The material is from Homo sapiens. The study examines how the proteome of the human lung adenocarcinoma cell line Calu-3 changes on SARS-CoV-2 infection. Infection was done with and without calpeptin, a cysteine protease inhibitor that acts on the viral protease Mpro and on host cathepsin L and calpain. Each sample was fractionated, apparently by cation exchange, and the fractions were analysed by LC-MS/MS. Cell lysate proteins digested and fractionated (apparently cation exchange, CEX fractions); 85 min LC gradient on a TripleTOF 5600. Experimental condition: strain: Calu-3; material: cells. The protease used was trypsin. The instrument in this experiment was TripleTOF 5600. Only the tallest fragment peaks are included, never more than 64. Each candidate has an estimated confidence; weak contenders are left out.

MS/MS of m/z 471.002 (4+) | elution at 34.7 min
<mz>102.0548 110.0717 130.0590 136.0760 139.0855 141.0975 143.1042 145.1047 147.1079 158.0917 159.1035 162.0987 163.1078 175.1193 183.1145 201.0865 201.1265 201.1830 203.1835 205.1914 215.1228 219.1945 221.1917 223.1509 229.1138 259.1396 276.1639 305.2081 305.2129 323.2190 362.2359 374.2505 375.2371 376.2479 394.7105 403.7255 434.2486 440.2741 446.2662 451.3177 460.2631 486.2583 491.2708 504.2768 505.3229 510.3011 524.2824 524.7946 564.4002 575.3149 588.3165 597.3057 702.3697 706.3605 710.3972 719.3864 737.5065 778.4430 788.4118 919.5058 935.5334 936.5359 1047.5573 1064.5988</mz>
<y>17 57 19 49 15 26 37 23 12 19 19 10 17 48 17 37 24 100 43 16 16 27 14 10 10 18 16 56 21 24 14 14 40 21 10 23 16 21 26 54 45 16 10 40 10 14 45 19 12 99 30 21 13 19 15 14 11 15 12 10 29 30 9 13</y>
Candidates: {"(itraq8)-ERESLQQMAEVTR": 0.99}
Modifications: an iTRAQ 8-plex tag on the N-terminus
Theoretical neutral mass: 1879.9729 Da
Cleavages seen: 11 of 12
Protein: Glucosidase 2 subunit beta (PRKCSH, P14314)
Position in protein: 123-135
Protein's organism: Homo sapiens
Observed mass: 1879.979 Da
Order not shown by the fragments: R2-E3
Marked peaks: E immonium 102.0548, y1-17 158.0917, y1 175.1193, y2-17 259.1396, y2 276.1639, cleaved tag 305.2129, y3 375.2371, b4-18^2+ 394.7105, b4^2+ 403.7255, b1 434.2486, b5^2+ 460.2631, y4-18 486.2583, y4 504.2768, b6^2+ 524.2824, y5 575.3149, b7^2+ 588.3165, b3-17 702.3697, y6 706.3605, b3 719.3864, b4-18 788.4118, b5 919.5058, b6 1047.5573